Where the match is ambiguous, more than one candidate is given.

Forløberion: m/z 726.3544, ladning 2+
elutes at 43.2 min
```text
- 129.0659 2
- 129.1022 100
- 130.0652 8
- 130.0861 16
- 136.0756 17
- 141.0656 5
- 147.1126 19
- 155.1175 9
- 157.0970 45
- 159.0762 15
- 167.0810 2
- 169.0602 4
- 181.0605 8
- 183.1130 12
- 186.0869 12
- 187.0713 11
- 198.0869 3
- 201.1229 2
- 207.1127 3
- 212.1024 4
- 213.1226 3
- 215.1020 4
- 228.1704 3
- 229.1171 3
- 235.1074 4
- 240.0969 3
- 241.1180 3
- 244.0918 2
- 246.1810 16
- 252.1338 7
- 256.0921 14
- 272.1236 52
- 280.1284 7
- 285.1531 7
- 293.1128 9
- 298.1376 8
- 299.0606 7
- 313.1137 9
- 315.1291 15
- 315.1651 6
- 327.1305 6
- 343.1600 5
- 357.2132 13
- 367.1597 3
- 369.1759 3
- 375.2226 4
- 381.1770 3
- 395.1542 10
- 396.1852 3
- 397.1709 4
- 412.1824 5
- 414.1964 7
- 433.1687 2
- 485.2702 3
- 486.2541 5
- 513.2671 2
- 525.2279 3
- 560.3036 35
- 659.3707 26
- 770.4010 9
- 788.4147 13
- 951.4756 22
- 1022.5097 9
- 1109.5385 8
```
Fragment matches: 147.11 (y1 +K) | 246.18 (y2 +V) | 375.22 (y3 +E) | 560.30 (y5 +GQ) | 659.37 (y6 +V) | 788.41 (y7 +E) | 951.48 (y8 +Y) | 1022.51 (y9 +A) | 1109.54 (y10 +S) | 157.10 (b2 +GV) | 272.12 (b3 +D) | 343.16 (b4 +A) | 130.09 (y1-NH3) | 228.17 (y2-H2O) | 357.21 (y3-H2O) | 485.27 (y4-H2O) | 486.25 (y4-NH3) | 770.40 (y7-H2O) | 412.18 (b5-H2O) | 129.10 (a2) | 315.17 (a4) | 141.07 (internal-AS-H2O) | 159.08 (internal-AS) | 186.09 (internal-GQ) | 187.07 (internal-DA) | 201.12 (internal-EV-CO) | 207.11 (internal-AY-CO) | 215.10 (internal-VD) | 229.12 (internal-EV) | 235.11 (internal-AY) | 285.15 (internal-VGQ) | 293.11 (internal-YE) | 315.13 (internal-GQE) | 414.20 (internal-EVGQ) | 136.08 (immonium Y)
Peptide: GVDASAYEVGQEVK, probability 0.99
Chemical formula: C62H98N16O24; Calculated monoisotopic mass: 1450.6940 Da; Precursor error: +0.2 ppm; Backbone bonds with an ion: 11 of 13; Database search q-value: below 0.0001; From protein: Large ribosomal subunit protein uL3 (rplC, A0A0B6A998); Residues: 85-98; Protein's organism: Priestia megaterium; Measured neutral mass: 1450.694 Da

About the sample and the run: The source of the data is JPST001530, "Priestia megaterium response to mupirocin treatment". The sample was prepared from Priestia megaterium NBRC 15308 = ATCC 14581. Recorded for this sample: strain: NBRC 15308 (ATCC 14581). The peptides result from digestion with trypsin. Acquisition instrument: Q Exactive.